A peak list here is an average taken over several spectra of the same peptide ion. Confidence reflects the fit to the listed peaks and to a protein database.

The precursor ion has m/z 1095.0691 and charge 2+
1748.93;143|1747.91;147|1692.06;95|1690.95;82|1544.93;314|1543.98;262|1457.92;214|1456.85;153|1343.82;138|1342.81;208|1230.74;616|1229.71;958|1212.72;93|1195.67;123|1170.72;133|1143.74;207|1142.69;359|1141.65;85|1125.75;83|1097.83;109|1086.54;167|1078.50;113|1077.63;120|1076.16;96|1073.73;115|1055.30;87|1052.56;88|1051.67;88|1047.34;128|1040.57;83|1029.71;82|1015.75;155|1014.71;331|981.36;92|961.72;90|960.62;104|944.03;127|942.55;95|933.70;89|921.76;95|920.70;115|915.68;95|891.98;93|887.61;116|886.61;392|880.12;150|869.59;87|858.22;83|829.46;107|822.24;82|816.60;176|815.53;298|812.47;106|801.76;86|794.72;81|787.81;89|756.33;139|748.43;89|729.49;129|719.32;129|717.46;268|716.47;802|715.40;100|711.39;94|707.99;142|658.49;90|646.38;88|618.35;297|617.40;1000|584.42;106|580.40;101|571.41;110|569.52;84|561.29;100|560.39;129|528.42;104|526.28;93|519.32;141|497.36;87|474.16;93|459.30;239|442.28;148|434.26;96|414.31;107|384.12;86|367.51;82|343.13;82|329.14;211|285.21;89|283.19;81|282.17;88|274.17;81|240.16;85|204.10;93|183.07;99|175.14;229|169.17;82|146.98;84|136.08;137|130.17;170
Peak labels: y1 = 175.14; y2 = 274.17; y4 = 459.30; y5 = 560.39; y6 = 617.40; y7 = 716.47; y8 = 815.53; y9 = 886.61; y10 = 1014.71; y11 = 1142.69; y12 = 1229.71; y13 = 1342.81; y14 = 1456.85; y15 = 1543.98; y16 = 1690.95; y17 = 1747.91; b4 = 329.14; b5 = 442.28; b7 = 646.38; b10 = 960.62; y9-NH3 = 869.59; y12-NH3 = 1212.72; b8-H2O = 715.40; b9-H2O = 829.46; b10-H2O = 942.55; a5 = 414.31; y7 13C = 717.46; y8 13C = 816.60; y9 13C = 887.61; y10 13C = 1015.75; y11 13C = 1143.74; y12 13C = 1230.74; y13 13C = 1343.82; y16 13C = 1692.06; y17 13C = 1748.93
Top hit: DVGGLGFSNISQQAVVGTGQVR [99%]
Modifications: none | Monoisotopic mass: 2188.1236 Da | Bonds covered: 17 of 21 | Residues the ladder does not order: D1-G4, G19-Q20

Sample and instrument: The sample analysed here came from Zea mays. Fragmentation was done with HCD. The fragment scans are low resolution (about ±0.5 m/z).